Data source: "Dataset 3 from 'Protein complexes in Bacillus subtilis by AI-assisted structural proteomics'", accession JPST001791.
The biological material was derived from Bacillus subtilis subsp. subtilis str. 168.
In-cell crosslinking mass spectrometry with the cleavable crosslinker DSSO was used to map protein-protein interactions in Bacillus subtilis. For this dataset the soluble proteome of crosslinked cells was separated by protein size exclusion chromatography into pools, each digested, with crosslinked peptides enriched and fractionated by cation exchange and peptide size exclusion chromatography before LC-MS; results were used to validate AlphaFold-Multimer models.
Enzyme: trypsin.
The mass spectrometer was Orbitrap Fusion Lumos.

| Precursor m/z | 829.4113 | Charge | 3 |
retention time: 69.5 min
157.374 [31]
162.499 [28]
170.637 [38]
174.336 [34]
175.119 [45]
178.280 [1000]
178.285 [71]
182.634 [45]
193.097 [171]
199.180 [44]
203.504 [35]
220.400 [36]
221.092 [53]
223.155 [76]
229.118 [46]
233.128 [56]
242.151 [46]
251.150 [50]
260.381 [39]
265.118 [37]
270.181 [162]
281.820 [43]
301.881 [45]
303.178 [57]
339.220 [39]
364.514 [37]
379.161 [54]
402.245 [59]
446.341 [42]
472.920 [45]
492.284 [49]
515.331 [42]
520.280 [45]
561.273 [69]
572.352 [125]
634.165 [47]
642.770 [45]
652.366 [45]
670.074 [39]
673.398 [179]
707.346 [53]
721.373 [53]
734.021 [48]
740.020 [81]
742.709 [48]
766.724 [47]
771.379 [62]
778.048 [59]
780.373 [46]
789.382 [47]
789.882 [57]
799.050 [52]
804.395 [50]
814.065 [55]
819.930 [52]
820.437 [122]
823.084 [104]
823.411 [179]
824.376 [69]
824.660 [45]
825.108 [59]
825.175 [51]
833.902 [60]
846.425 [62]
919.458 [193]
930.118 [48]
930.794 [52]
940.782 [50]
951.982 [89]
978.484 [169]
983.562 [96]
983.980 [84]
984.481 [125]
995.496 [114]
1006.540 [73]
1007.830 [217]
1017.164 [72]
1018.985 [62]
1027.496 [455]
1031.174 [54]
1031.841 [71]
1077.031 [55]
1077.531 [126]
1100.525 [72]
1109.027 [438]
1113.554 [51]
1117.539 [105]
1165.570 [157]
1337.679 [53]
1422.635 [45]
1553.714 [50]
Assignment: GVIYSEFIDREEDIM(ox)TGIVQR, near certain
Chemical formula: C108H172N28O37S; Monoisotopic mass: 2485.2159 Da; Matched intensity: 40%; Cleavages seen: 14 of 20; Source protein: Transcription termination/antitermination protein NusA (nusA, P32727); Residues: 124-144; Protein's organism: Bacillus subtilis; Precursor neutral mass: 2485.212 Da
Interpreted peaks: 1027.50 y17^2+; 1109.03 y18^2+; 919.46 y15^2+; 823.41 prec-18^3+; 673.40 y6; 270.18 b3; 1165.57 y19^2+; 1077.53 y18-64^2+ isotope; 984.48 y16^2+ isotope; 572.35 y5; 820.44 y7; 995.50 y17-64^2+; 951.98 y16-64^2+; 983.98 y16^2+; 1018.99 y17-17^2+; 833.90 b14^2+; 402.25 y3; 789.88 y13^2+ isotope; 303.18 y2; 1077.03 y18-64^2+; 1553.71 b13; 492.28 a5; 789.38 y13^2+; 780.37 y13-18^2+; 175.12 y1; 520.28 b5; 515.33 y4